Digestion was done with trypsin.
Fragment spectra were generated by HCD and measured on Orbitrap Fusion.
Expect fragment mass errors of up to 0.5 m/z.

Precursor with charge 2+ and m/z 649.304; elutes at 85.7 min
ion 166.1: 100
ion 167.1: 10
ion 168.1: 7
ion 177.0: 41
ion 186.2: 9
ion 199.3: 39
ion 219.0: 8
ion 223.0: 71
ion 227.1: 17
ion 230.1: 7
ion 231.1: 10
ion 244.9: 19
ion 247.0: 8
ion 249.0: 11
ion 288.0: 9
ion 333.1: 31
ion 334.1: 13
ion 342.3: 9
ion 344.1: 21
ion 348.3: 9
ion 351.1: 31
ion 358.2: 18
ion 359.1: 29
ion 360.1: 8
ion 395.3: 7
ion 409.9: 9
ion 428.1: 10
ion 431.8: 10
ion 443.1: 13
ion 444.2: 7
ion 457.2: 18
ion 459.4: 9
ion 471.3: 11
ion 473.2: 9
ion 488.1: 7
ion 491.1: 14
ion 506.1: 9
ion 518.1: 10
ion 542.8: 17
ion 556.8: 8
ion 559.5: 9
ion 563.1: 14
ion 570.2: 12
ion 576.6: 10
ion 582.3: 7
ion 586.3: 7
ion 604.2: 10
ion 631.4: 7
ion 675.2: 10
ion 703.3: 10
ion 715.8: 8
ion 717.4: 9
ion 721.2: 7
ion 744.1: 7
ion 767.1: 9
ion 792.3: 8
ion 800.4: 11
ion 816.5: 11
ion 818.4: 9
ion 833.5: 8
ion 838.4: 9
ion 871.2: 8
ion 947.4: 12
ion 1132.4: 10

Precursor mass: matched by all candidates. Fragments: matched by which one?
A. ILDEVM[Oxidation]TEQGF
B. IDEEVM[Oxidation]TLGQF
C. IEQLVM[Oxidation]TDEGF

(A)
Matched b and y ions: 11 for A, 6 for B and 3 for C.

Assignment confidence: 99%
Identified fragments:
- 166.1: y1
- 199.3: a2
- 223.0: y2
- 227.1: b2
- 333.1: y3-H2O
- 342.3: b3
- 351.1: y3
- 443.1: a4
- 471.3: b4
- 570.2: b5
- 717.4: b6
- 818.4: b7
- 947.4: b8
- 1132.4: b10